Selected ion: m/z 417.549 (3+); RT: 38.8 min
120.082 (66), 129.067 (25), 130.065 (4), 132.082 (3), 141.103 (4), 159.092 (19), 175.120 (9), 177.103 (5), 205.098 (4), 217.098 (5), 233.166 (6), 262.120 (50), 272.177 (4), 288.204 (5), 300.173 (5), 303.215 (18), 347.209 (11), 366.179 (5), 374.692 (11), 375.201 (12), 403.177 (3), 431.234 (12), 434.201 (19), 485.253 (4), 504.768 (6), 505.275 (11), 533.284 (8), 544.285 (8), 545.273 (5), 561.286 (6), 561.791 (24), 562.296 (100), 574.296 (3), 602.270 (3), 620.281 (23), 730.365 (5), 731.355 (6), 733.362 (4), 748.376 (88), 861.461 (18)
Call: GAGGFLWGSDRK 0.99
Modifications: none; Molecular formula: C56H83N17O16; Calculated monoisotopic mass: 1249.6204 Da; Intensity explained: 83%; Backbone bonds with an ion: 8 of 11; Protein match: KN motif and ankyrin repeat domain-containing protein 4 (KANK4, Q5T7N3); Residues: 518-529; Taxon: Homo sapiens; Neutral mass: 1249.625 Da; Order not shown by the fragments: G1-A2, S9-D10, R11-K12
Matched peaks: 303.215 -> y(2), 505.275 -> y(4), 562.296 -> y(5), 748.376 -> y(6), 374.692 -> y(6)++, 861.461 -> y(7), 431.234 -> y(7)++, 504.768 -> y(8)++, 533.284 -> y(9)++, 561.791 -> y(10)++, 129.067 -> b(2), 544.285 -> y(5)-H2O, 545.273 -> y(5)-NH3, 730.365 -> y(6)-H2O, 731.355 -> y(6)-NH3, 366.179 -> y(6)-NH3++, 485.253 -> b(6)-H2O, 177.103 -> int. GF-CO, 205.098 -> int. GF, 262.120 -> int. GGF, 272.177 -> int. LW-CO, 300.173 -> int. LW, 375.201 -> int. GGFL, 120.082 -> immonium F, 159.092 -> immonium W

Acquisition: Organism(s): Homo sapiens. Digest: trypsin. For these spectra the fragmentation method was HCD.